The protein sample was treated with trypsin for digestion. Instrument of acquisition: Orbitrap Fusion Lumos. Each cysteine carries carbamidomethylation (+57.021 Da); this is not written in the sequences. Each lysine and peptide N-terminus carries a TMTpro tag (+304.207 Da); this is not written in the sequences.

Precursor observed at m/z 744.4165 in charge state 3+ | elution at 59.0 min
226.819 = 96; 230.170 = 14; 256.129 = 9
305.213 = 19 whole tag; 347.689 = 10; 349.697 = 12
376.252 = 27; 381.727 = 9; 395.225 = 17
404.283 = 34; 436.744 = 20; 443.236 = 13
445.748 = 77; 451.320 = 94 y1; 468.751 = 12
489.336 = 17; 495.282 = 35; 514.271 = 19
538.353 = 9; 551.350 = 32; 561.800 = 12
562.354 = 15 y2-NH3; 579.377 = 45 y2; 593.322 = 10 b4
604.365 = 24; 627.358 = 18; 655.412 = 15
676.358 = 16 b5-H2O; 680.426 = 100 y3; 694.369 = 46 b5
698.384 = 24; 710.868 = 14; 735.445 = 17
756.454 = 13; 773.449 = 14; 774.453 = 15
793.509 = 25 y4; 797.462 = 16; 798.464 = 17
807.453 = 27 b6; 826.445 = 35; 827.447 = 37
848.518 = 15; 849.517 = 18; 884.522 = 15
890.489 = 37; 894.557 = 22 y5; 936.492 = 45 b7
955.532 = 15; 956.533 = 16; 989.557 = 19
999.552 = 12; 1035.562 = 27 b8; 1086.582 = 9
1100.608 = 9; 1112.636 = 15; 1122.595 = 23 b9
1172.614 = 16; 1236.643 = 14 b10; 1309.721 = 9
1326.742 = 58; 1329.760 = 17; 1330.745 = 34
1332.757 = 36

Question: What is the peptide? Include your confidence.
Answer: SGSGTLT(fo)VSNTTLTQK
Confidence: 0.90

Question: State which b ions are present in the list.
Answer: b4, b5, b6, b7, b8, b9 and b10.

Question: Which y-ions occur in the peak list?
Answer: y1, y2, y3, y4 and y5.

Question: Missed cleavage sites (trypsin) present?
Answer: Zero missed sites.

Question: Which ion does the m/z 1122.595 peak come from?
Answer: m/z 1122.595 is b9: the first 9 residues (SGSGTLTVS), charge 1+.